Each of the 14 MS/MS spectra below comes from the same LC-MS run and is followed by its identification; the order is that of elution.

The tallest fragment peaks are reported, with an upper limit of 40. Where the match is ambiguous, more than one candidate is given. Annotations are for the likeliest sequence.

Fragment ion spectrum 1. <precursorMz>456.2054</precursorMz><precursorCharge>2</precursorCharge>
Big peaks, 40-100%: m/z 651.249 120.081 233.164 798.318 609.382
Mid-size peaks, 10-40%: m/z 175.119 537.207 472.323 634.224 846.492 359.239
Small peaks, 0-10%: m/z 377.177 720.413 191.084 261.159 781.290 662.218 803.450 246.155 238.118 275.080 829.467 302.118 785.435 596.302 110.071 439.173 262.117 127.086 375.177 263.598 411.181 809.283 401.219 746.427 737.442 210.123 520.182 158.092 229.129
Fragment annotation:
175.119  y1
377.177  y3
537.207  y4
651.249  y5
798.318  y6
261.159  b2
158.092  y1-NH3
520.182  y4-NH3
634.224  y5-NH3
781.290  y6-NH3
233.164  a2
262.117  internal FN
275.080  internal NC(cam)
120.081  imm. F
Match: LFNC(cam)SDR (prob. 99%)
Calculated mass: 910.3967 Da
Mass error: -0.5 ppm

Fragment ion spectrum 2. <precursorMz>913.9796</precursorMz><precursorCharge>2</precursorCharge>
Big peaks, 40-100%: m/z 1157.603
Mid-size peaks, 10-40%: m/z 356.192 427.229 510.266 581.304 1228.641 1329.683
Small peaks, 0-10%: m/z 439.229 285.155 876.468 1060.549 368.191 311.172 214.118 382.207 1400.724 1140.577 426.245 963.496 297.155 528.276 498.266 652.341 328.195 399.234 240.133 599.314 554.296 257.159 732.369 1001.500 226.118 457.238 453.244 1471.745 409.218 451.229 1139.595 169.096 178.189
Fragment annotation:
426.245  y4
876.468  y9
963.496  y10
1060.549  y11
1157.603  y12
1228.641  y13
1329.683  y14
1400.724  y15
214.118  b3
285.155  b4
356.192  b5
427.229  b6
498.266  b7
599.314  b8
1139.595  y12-H2O
1140.577  y12-NH3
409.218  b6-H2O
581.304  b8-H2O
652.341  b9-H2O
257.159  a4
328.195  a5
399.234  a6
169.096  internal AP
226.118  internal QP
297.155  internal PAQ
451.229  internal PGPAQ
Match: AAAAAAATAPPSPGPAQPGPR (prob. 99%)
Calculated mass: 1825.9435 Da
Mass error: +0.6 ppm

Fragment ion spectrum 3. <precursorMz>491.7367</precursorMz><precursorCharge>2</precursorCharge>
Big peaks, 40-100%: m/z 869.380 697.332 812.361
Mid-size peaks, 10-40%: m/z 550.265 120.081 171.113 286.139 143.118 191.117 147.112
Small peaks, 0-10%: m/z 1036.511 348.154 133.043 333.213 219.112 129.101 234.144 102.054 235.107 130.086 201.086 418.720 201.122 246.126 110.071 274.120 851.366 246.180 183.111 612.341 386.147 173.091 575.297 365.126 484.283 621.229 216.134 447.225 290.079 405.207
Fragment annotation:
147.112  y1
246.180  y2
333.213  y3
550.265  y5
697.332  y6
812.361  y7
869.380  y8
171.113  b2
286.139  b3
129.101  y1-H2O
130.086  y1-NH3
851.366  y8-H2O
143.118  a2
365.126  internal FGC(cam)
120.081  imm. F
133.043  imm. C(cam)
Match: LGDFGC(cam)SVK (prob. 99%)
Calculated mass: 981.4590 Da
Mass error: -0.1 ppm

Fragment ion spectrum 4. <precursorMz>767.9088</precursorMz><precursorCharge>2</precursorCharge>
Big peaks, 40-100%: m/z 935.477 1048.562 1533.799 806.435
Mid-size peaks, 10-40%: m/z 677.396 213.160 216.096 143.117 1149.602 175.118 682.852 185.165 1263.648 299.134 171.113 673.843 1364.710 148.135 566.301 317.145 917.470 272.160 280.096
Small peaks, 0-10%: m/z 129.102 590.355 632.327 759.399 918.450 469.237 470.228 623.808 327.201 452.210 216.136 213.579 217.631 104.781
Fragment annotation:
175.118  y1
590.355  y5
677.396  y6
806.435  y7
935.477  y8
1048.562  y9
1149.602  y10
1263.648  y11
632.327  y11^2
1364.710  y12
682.852  y12^2
171.113  b2
272.160  b3
917.470  y8-H2O
918.450  y8-NH3
566.301  y10-H2O^2
673.843  y12-H2O^2
469.237  b5-H2O
470.228  b5-NH3
143.117  a2
759.399  parent-NH3^2
216.096  internal TN
299.134  internal TNT-H2O
317.145  internal TNT
Match: GITNTLEESSSLKR (prob. 99%)
Calculated mass: 1533.7999 Da
Mass error: +2.1 ppm

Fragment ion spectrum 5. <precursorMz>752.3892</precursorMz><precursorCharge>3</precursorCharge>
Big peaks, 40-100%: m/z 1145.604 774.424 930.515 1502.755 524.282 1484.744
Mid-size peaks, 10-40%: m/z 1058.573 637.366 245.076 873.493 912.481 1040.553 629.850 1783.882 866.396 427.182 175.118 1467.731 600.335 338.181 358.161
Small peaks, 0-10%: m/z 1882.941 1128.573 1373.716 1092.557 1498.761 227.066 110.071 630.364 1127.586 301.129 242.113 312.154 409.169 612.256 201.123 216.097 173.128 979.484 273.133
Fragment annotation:
600.335  y6
912.481  y9
1040.553  y10
1498.761  y15
1783.882  y18
1882.941  y19
1092.557  y22^2
242.113  b3-H2O
Match: ATSLVDAVNSDAAKPSQPGEGLK (prob. 90%)
Calculated mass: 2254.1441 Da
Mass error: +0.7 ppm
Further peaks fit a co-eluting peptide: EDISQGVHISVYR (2+, m/z 751.89): y1 175.118, b2 245.076, y2 338.181, b3 358.161, y4 524.282, y5 637.366, y6 774.424, b8 866.396, y7 873.493, y8 930.515, b9 979.484, y9 1058.573, y10 1145.604, y12 1373.716

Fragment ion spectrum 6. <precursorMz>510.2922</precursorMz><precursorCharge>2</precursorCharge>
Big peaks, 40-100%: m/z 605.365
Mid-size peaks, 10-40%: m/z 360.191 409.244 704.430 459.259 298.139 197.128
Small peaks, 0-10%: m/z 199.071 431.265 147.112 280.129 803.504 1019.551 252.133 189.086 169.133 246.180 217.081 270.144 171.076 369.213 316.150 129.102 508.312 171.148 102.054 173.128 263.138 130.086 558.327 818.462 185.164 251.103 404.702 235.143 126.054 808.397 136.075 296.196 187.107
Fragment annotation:
147.112  y1
246.180  y2
409.244  y3
508.312  y4
605.365  y5
704.430  y6
803.504  y7
217.081  b2
316.150  b3
129.102  y1-H2O
130.086  y1-NH3
199.071  b2-H2O
298.139  b3-H2O
102.054  a1
189.086  a2
169.133  internal VP-CO
187.107  internal SV
197.128  internal VP
235.143  internal VY-CO
263.138  internal VY
296.196  internal VVP
360.191  internal PVY
459.259  internal VPVY
136.075  imm. Y
Match: ESVVPVYVK (prob. 99%)
Calculated mass: 1018.5699 Da
Mass error: -0.0 ppm

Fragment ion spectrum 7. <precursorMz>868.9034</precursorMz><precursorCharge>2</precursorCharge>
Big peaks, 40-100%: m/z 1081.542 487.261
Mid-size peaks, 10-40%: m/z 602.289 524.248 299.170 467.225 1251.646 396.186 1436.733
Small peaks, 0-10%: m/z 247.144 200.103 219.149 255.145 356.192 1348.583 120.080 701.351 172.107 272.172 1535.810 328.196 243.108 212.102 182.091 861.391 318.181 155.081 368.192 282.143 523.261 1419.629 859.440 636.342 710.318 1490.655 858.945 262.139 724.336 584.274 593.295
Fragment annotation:
262.139  y2
593.295  y5
724.336  y6
861.391  y7
1348.583  y12
1419.629  y13
710.318  y13^2
1490.655  y14
247.144  b2
318.181  b3
219.149  a2
120.080  imm. F
Match: VFAAGEETAHMSLMDK (prob. 90%)
Calculated mass: 1735.7909 Da
Mass error: +0.8 ppm

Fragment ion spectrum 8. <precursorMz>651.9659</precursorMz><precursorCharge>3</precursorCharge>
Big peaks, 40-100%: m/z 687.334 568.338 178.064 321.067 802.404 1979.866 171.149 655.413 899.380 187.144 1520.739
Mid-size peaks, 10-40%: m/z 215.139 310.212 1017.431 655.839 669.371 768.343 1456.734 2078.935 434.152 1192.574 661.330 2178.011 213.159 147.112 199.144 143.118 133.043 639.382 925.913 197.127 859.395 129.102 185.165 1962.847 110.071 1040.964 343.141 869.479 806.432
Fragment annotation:
147.112  y1
687.334  y12^2
1520.739  y13
321.067  b2
434.152  b3
129.102  y1-H2O
1456.734  y13-CH4SO
133.043  a1
110.071  imm. H
Match: C(cam)C(cam)LFPFGLHC(cam)TGM(ox)PIK (prob. 90%)
Calculated mass: 1952.8769 Da
Mass error: -0.5 ppm
Further peaks fit a co-eluting peptide: LTLVVVEDDDQGKEQEHTFVFR (4+, m/z 651.83): b2 215.139, y5 669.371, y6 806.432, y9 1192.574, y16 1979.866, y17 2078.935, y18 2178.011

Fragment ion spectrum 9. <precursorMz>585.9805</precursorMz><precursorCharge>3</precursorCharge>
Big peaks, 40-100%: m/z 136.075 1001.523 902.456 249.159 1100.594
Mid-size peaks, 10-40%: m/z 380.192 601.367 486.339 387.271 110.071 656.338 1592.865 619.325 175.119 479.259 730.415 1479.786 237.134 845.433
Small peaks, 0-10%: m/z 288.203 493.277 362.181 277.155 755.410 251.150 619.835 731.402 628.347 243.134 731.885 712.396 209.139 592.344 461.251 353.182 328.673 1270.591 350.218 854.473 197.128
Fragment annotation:
175.119  y1
288.203  y2
387.271  y3
486.339  y4
601.367  y5
730.415  y6
845.433  y7
902.456  y8
1001.523  y9
1100.594  y10
619.325  y11^2
1479.786  y13
1592.865  y14
277.155  b2
656.338  b5
328.673  b5^2
755.410  b6
854.473  b7
1270.591  b11
712.396  y6-H2O
731.885  y13-NH3^2
249.159  a2
628.347  a5
209.139  internal HV-CO
237.134  internal HV
243.134  internal LE
251.150  internal LH
350.218  internal LHV
362.181  internal ELH-H2O
380.192  internal ELH
479.259  internal ELHV
493.277  internal LELH
110.071  imm. H
136.075  imm. Y
Match: YLELHVVGDEDVVLR (prob. 99%)
Calculated mass: 1754.9203 Da
Mass error: -0.4 ppm

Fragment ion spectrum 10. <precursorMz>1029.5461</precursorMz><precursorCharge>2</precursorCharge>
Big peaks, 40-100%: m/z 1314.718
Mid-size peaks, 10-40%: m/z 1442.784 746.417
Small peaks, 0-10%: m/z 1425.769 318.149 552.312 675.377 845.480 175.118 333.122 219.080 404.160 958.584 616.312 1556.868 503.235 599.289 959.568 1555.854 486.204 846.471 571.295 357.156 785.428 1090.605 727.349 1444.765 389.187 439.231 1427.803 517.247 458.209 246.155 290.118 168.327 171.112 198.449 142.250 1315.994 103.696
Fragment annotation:
175.118  y1
246.155  y2
675.377  y7
746.417  y8
845.480  y9
958.584  y10
1314.718  y13
1442.784  y14
1555.854  y15
171.112  b2
318.149  b3
389.187  b4
503.235  b5
616.312  b6
1425.769  y14-NH3
439.231  b5-CH4SO
486.204  b5-NH3
552.312  b6-CH4SO
599.289  b6-NH3
727.349  b7-NH3
219.080  internal AM(ox)
290.118  internal AM(ox)A
333.122  internal M(ox)AN
357.156  internal PQM
404.160  internal AM(ox)AN
1556.868  y15 iso1
Match: VAM(ox)ANIQPQMLVAGATSIAR (prob. 99%)
Calculated mass: 2057.0762 Da
Mass error: +0.7 ppm

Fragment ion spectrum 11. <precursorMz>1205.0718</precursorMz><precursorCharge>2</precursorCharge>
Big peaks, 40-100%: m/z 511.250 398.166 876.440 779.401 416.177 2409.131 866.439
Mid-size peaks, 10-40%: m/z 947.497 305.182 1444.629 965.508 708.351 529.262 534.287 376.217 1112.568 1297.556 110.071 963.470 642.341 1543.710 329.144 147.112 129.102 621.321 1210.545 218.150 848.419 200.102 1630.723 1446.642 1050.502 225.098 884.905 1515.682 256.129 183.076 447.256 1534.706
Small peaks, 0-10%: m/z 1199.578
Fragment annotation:
147.112  y1
218.150  y2
305.182  y3
376.217  y4
447.256  y5
534.287  y6
621.321  y7
708.351  y8
876.440  y10
963.470  y11
1050.502  y12
1210.545  y13
1297.556  y14
1444.629  y15
1543.710  y16
329.144  b3
416.177  b4
529.262  b5
642.341  b6
779.401  b7
866.439  b8
965.508  b9
1112.568  b10
1446.642  b13
1630.723  b15
129.102  y1-H2O
183.076  b2-H2O
398.166  b4-H2O
511.250  b5-H2O
848.419  b8-H2O
947.497  b9-H2O
1515.682  b14-H2O
2409.131  parent
200.102  internal AQ
225.098  internal HS
256.129  internal SPA
110.071  imm. H
Match: (ac)-SAQSLLHSVFSC(cam)SSPASSSAASAK (prob. 99%)
Calculated mass: 2408.1278 Da
Mass error: +0.5 ppm

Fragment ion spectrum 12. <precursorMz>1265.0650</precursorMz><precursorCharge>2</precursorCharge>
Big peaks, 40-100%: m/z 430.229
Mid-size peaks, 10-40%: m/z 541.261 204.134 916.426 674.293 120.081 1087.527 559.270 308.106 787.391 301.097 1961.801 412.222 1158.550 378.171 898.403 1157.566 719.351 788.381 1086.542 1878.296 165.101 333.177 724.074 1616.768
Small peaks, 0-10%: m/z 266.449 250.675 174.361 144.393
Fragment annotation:
204.134  y2
333.177  y3
430.229  y4
559.270  y5
674.293  y6
787.391  y7
916.426  y8
1086.542  y10
1157.566  y11
308.106  b2
412.222  y4-H2O
541.261  y5-H2O
898.403  y8-H2O
120.081  imm. F
Match: FC(cam)GTTEFASGQWAGIELDEPEGK (prob. 90%)
Calculated mass: 2528.1166 Da
Mass error: -0.4 ppm

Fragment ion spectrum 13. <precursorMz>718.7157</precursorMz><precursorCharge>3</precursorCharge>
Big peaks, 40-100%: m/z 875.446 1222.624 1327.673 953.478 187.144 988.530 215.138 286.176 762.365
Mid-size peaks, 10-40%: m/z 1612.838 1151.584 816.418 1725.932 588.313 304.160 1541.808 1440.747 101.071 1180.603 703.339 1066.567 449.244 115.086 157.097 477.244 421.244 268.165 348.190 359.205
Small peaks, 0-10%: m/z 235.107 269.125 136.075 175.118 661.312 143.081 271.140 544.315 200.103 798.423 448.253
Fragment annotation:
175.118  y1
359.205  y3
588.313  y5
703.339  y6
816.418  y7
953.478  y8
477.244  y8^2
1066.567  y9
1180.603  y10
1327.673  y11
1440.747  y12
1541.808  y13
1612.838  y14
1725.932  y15
143.081  b2
271.140  b3
798.423  y7-H2O
115.086  a2
187.144  internal TI-CO
200.103  internal AQ
215.138  internal TI
268.165  internal LAT-H2O
286.176  internal LAT
101.071  imm. Q
Match: AAQSALATIFNLHLDQTPSR (prob. 99%)
Calculated mass: 2153.1229 Da
Mass error: +1.1 ppm

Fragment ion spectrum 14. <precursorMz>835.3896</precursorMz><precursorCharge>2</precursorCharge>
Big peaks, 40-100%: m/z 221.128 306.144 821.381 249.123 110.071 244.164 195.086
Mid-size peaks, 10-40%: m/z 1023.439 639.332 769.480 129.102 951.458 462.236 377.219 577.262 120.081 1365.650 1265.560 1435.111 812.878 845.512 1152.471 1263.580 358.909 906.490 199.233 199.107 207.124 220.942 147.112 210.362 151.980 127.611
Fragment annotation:
147.112  y1
462.236  y3
577.262  y4
821.381  y6
1023.439  y8
1152.471  y9
1265.560  y10
249.123  b2
306.144  b3
129.102  y1-H2O
221.128  a2
120.081  imm. F
Match: TFGVIESDPFDWEK (prob. 99%)
Calculated mass: 1668.7672 Da
Mass error: -1.5 ppm

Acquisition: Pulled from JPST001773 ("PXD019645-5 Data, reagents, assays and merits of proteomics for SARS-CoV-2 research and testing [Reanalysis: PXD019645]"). Enzyme used for proteolysis: trypsin. Measurements were performed with Orbitrap Fusion Lumos as the instrument.